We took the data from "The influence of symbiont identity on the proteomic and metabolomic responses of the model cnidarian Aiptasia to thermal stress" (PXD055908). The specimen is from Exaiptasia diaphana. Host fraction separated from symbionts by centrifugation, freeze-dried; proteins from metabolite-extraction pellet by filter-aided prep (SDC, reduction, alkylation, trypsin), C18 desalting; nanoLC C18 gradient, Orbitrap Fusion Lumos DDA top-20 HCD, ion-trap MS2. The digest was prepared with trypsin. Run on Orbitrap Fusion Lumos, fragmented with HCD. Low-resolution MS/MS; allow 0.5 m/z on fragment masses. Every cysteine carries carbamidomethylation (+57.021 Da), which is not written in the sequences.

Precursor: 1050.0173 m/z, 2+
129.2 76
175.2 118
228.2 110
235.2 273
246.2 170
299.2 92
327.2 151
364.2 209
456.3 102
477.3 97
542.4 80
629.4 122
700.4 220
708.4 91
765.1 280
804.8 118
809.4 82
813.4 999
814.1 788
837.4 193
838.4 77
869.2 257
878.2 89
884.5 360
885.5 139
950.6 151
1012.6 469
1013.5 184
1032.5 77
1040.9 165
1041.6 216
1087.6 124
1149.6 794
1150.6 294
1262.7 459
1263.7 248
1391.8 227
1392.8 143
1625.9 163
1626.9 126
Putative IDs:
#1 SGTVEPHELHQALASFGYR (99%)
PTMs: none
Precursor error: -1.5 ppm
Share of listed intensity explained: 79%
Bond coverage: 14 of 18
Protein: EF-hand domain-containing protein (A0A913WP32)
Residues: 106-124
Protein's organism: Exaiptasia diaphana
Order not shown by the fragments: S1-T3, F16-Y18
Fragment ions: y7 at 813.4, y10 at 1149.6, y9 at 1012.6, y11 at 1262.7, y8 at 884.5, y10 iso1 at 1150.6, y13++ at 765.1, y15-H2O++ at 869.2, y11 iso1 at 1263.7, y12 at 1391.8, y6 at 700.4, b8 at 837.4, y9 iso1 at 1013.5, b3 at 246.2, prec-H2O++ at 1040.9, y14 at 1625.9, b4-H2O at 327.2, b9 at 950.6, y12 iso1 at 1392.8, y8 iso1 at 885.5, y14 iso1 at 1626.9, b10 at 1087.6, y5 at 629.4, y1 at 175.2, b3-H2O at 228.2, b5-H2O at 456.3, b7 at 708.4, y15++ at 878.2, a8 at 809.4, y4 at 542.4, b8 iso1 at 838.4